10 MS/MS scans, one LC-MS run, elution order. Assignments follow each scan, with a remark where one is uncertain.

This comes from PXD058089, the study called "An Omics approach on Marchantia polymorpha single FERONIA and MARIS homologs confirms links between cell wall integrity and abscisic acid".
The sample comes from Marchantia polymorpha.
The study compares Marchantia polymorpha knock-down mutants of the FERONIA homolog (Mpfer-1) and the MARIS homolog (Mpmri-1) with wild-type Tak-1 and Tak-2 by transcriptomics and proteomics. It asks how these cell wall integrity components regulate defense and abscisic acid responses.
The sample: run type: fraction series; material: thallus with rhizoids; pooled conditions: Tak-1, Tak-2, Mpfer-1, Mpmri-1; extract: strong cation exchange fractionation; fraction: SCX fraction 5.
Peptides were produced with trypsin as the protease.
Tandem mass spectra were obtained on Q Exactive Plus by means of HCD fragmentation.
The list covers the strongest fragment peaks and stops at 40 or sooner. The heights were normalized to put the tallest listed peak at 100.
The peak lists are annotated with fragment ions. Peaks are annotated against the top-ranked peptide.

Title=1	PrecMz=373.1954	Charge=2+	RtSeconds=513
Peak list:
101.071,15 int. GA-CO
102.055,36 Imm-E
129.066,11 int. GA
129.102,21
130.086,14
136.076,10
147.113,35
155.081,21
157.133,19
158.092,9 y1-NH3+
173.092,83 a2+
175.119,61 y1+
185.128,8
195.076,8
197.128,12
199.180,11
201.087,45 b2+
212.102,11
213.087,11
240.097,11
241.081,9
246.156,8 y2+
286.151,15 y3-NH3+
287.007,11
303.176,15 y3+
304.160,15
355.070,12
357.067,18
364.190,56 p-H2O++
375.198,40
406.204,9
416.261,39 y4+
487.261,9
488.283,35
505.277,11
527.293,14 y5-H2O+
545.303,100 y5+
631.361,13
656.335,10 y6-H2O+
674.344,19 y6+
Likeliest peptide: AEELGAR, 95%
Modifications: none
Formula: C30H52N10O12
Backbone bonds with an ion: 6 of 6
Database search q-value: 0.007
Neutral mass: 744.376 Da
Order not shown by the fragments: none

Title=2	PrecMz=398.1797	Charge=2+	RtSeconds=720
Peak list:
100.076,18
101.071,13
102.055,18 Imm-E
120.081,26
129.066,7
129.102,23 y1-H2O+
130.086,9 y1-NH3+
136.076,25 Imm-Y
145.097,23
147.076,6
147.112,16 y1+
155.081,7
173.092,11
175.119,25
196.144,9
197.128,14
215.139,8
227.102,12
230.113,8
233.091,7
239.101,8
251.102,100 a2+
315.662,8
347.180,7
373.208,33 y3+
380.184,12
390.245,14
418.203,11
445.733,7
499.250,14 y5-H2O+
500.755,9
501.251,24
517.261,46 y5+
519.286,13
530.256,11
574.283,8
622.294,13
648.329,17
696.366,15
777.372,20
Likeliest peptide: DYGSPEK, 35%; or something unlisted, 65%
Neutral mass: 794.345 Da
Further peaks fit a co-eluting peptide: ATQLEEESKR (3+), giving b2+ 173.09, y1+ 175.12, y3+ 390.25, y4+ 519.29, y5+ 648.33, y6+ 777.37

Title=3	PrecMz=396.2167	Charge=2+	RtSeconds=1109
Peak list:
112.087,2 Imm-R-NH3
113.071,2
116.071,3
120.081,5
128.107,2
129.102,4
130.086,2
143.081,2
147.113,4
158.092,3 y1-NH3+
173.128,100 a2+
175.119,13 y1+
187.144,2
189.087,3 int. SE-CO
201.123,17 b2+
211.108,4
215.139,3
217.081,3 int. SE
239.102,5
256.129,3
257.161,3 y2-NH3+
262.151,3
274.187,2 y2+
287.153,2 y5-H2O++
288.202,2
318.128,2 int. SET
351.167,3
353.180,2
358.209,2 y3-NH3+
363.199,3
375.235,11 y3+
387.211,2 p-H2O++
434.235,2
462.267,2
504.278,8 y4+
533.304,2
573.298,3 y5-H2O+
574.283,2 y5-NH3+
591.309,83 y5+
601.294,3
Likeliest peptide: SLSETVR, 85%; or something unlisted, 15%
Modifications: none
Formula: C32H58N10O13
Backbone bonds with an ion: 5 of 6
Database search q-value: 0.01
Organism: Marchantia polymorpha
Neutral mass: 790.419 Da
Order not shown by the fragments: S1-L2

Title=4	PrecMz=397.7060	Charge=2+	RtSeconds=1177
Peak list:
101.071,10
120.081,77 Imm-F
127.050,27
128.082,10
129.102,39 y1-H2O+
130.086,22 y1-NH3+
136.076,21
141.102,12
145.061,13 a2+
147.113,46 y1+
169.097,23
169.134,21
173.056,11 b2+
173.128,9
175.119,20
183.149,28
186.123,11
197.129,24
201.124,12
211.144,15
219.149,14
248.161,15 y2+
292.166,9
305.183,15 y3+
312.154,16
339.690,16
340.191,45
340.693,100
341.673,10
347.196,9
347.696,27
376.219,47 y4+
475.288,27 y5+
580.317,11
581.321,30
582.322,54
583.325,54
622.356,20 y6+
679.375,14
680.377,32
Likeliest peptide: GDFVAGTK, 98%
Modifications: none
Formula: C35H55N9O12
Backbone bonds with an ion: 6 of 7
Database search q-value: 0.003
Neutral mass: 793.397 Da
Order not shown by the fragments: G1-D2

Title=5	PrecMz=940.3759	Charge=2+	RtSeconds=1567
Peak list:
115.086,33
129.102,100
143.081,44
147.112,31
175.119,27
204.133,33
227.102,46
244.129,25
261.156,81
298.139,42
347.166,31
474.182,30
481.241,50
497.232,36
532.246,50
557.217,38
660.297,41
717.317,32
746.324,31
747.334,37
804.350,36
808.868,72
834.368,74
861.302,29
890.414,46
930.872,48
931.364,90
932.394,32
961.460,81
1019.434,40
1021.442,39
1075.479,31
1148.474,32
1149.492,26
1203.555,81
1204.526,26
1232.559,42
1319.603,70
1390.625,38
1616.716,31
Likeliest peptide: none found
Neutral mass: 1878.737 Da

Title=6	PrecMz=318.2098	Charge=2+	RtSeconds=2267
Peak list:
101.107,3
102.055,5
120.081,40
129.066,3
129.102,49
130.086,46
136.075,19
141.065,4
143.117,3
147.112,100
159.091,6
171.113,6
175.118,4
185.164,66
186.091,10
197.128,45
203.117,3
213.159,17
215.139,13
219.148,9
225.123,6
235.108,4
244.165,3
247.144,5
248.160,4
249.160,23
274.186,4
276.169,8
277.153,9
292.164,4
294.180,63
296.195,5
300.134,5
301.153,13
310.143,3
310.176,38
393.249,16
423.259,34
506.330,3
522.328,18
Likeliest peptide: unidentified
Neutral mass: 634.405 Da

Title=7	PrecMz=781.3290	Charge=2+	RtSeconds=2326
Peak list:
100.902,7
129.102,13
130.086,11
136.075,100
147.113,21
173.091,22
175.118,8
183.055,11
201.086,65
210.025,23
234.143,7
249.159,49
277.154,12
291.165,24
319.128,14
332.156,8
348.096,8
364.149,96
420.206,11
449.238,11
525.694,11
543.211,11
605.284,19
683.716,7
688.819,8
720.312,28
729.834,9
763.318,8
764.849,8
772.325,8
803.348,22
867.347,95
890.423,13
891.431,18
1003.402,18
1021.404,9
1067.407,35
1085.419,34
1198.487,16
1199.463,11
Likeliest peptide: unknown
Neutral mass: 1560.643 Da

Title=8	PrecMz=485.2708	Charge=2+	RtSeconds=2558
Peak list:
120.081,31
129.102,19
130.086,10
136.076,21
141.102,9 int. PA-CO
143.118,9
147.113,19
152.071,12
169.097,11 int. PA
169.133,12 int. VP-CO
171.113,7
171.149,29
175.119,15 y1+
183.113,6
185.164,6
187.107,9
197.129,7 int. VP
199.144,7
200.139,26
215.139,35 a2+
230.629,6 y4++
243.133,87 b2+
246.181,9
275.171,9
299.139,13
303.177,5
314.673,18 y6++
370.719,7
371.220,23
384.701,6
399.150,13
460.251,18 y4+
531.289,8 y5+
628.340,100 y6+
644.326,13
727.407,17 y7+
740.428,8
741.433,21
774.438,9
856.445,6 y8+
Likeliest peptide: IEVPAPTSR, 95%
Modifications: none
Formula: C42H72N12O14
Backbone bonds with an ion: 6 of 8
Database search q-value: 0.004
Neutral mass: 968.527 Da
Order not shown by the fragments: P6-S8

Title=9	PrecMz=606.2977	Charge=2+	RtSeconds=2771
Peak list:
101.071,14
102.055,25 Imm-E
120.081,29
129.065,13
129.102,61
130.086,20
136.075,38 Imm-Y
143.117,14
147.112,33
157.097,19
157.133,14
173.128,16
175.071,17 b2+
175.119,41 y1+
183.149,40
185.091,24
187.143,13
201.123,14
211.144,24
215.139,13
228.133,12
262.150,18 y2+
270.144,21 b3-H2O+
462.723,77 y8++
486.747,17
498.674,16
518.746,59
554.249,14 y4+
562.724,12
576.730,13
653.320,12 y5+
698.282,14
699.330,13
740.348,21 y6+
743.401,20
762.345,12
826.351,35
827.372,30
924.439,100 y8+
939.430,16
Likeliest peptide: SSLPSSVYESR, 95%
Modifications: none
Formula: C51H82N14O20
Backbone bonds with an ion: 7 of 10
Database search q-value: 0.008
Organism: Marchantia polymorpha
Neutral mass: 1210.581 Da
Order not shown by the fragments: P4-S5, Y8-E9

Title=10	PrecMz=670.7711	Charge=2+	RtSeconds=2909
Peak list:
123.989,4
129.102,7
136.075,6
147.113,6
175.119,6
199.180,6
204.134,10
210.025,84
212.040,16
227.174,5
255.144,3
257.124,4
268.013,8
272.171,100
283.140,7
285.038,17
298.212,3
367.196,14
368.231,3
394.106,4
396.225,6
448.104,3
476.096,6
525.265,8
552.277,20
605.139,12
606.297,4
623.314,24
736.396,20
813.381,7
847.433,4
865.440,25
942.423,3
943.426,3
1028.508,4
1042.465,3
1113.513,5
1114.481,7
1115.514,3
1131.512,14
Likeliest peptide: unassigned
Neutral mass: 1339.528 Da